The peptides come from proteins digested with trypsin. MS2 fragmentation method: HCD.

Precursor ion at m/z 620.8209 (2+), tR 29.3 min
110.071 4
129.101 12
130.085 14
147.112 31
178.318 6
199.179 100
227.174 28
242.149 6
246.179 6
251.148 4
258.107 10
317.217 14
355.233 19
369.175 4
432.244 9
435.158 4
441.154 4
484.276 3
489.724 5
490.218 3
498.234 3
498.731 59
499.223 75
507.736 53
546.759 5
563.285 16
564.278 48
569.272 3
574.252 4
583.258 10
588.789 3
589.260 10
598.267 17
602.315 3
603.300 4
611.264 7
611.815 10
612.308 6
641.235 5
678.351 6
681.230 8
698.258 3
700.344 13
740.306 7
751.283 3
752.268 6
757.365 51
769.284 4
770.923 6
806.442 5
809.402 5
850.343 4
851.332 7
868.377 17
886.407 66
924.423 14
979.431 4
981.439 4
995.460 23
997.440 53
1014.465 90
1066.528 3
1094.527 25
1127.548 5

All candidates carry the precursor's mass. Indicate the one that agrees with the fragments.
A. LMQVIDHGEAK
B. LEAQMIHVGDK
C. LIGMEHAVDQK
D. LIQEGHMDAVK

It's D: LIQEGHMDAVK. Matching the b and y ions to the spectrum gives 4 for A, 4 for B, 7 for C and 21 for D.

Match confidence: 99%
Ion assignments:
imm H: 110.071
y1-H2O+: 129.101
y1-NH3+: 130.085
y1+: 147.112
a2+: 199.179
b2+: 227.174
internal-IQ: 242.149
y2+: 246.179
internal-QE: 258.107
y3+: 317.217
b3+: 355.233
y4+: 432.244
internal-GHMD: 441.154
b4+: 484.276
b9-NH3++: 489.724
b9++: 498.234
y9-H2O++: 498.731
y9-NH3++: 499.223
y9++: 507.736
y5+: 563.285
y10++: 564.278
p-H2O++: 611.815
p-NH3++: 612.308
b6+: 678.351
y6+: 700.344
y7+: 757.365
b7+: 809.402
y8+: 886.407
b8+: 924.423
b9+: 995.460
y9-NH3+: 997.440
y9+: 1014.465
a10+: 1066.528
b10+: 1094.527
y10+: 1127.548